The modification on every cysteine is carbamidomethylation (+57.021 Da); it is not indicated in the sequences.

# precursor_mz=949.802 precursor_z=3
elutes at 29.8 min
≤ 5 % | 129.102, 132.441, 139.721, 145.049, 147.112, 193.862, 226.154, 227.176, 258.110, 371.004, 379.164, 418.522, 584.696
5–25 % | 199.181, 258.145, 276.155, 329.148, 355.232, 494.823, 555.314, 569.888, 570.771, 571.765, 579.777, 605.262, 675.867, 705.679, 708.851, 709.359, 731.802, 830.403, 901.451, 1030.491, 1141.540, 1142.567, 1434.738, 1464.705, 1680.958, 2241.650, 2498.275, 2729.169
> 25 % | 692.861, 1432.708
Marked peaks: 129.10 y1-18, 147.11 y1, 258.11 b2, 258.15 y2-18, 276.16 y2
Candidate: EQEEEYEQQIRARQEALRREEK (60%)

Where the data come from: The sample originates from Homo sapiens. How were the ions fragmented? By HCD.